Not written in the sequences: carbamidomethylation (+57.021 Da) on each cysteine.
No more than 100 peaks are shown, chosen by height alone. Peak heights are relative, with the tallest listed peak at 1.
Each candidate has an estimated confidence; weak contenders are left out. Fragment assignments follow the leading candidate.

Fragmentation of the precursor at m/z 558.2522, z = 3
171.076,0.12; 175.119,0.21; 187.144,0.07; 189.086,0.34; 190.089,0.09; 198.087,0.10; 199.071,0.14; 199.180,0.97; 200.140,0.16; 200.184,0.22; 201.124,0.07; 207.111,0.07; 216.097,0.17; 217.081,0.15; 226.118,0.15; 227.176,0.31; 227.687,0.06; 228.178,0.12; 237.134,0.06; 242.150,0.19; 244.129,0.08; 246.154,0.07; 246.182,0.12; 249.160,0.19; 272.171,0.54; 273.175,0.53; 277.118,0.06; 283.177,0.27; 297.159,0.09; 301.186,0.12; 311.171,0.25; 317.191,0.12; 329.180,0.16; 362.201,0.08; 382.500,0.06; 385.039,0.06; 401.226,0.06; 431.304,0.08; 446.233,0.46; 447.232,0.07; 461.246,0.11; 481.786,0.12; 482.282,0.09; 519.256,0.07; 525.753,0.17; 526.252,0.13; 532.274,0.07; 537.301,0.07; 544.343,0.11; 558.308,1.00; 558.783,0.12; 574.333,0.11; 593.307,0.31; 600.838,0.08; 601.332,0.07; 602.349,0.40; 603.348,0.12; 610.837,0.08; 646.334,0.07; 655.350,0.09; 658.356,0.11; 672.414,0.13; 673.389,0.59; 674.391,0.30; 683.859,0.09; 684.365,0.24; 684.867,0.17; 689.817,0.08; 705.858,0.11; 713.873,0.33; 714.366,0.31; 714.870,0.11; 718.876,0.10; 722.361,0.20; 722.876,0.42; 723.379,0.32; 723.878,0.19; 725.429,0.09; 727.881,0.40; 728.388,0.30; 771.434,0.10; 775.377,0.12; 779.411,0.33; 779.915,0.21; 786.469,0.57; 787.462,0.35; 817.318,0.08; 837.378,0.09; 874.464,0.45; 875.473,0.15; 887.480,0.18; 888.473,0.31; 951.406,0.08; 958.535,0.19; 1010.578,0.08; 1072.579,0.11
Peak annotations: 446.233: y4 | 593.307: y5 | 175.119: y1 | 722.361: y6 | 226.118: b2-H2O | 317.191: y3 | 837.378: y7 | 297.159: y5++ | 951.406: b8 | 244.129: b2 | 519.256: b4 | 246.154: y2
Shortlist:
#1 DKFQETSDEFEAAR (prob. 90%)
Modifications: none
Elemental formula: C71H105N19O28
Precursor error: -1.7 ppm
Explained intensity: 10%
Bonds covered: 9 of 13
Source protein: Structural maintenance of chromosomes protein (Smc1a, G3H7U2)
Location: 1036-1049
Organism: Cricetulus griseus

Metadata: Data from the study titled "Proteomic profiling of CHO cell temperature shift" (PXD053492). Species of origin: Cricetulus griseus. The sample: strain: CHO-K1 (monoclonal antibody producing); material: cells; medium: SFM-II; treatment: 37 °C (no shift). Digestion of the proteins employed trypsin. Acquisition details: instrument Orbitrap Eclipse, fragmentation HCD.